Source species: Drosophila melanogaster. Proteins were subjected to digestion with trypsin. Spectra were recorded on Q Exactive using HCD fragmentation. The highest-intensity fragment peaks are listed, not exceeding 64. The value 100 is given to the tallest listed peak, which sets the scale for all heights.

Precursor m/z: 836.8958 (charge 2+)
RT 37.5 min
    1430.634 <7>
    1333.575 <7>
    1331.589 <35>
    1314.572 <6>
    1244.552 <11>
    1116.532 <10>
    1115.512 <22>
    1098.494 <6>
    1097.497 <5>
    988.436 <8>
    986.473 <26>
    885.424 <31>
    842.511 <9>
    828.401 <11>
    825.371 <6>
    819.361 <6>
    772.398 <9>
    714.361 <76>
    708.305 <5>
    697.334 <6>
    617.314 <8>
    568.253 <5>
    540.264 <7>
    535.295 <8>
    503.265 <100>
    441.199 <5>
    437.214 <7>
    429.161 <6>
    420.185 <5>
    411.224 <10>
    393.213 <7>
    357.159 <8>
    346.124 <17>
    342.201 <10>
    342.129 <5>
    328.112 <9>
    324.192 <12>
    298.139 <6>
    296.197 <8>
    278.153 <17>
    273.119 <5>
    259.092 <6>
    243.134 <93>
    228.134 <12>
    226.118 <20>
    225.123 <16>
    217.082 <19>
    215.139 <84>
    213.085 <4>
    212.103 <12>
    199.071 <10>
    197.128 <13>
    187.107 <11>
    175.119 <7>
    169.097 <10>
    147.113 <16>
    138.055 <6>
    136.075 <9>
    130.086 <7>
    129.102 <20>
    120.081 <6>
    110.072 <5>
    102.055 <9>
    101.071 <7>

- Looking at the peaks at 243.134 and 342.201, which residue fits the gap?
  Taking the difference yields 99.067, in agreement with valine (V), residue mass 99.068.

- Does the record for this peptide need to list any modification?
  None.

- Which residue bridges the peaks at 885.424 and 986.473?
  Subtraction gives 101.049, which matches the residue mass of threonine (T) (101.048).

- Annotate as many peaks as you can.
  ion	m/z
y1	147.113
y2	278.153
y4	503.265
y6	714.361
y7	828.401
y8	885.424
y9	986.473
y10	1115.512
y11	1244.552
y12	1331.589
b2	243.134
b3	342.201
y1-H2O	129.102
y1-NH3	130.086
y6-NH3	697.334
y10-H2O	1097.497
y10-NH3	1098.494
y12-NH3	1314.572
b2-H2O	225.123
b3-H2O	324.192
b4-H2O	411.224
b5-H2O	540.264
a1	102.055
a2	215.139
int. VS-H2O	169.097
int. VS	187.107
int. SE-H2O	199.071
int. NP	212.103
int. SE	217.082
int. PQ	226.118
int. EE	259.092
int. TGN	273.119
int. SEE-H2O	328.112
int. SEE	346.124
int. PQM	357.159
int. PNPQ	437.214
int. PNPQM	568.253
immonium Q	101.071

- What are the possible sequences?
  ELVSEETGNPNPQMK
Confidence in the match: 99%
Other possibilities: none in contention

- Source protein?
  Mitochondrial ribosomal protein S34 (mRpS34, Q9VV39), residues 131 to 145.

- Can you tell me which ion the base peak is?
  You are looking at y4 at m/z 503.265, which corresponds to the last 4 residues (PQMK), charge 1+.

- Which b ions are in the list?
  b2 and b3.

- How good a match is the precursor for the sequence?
  m/z (calc) = 836.8960; error = -0.2 ppm.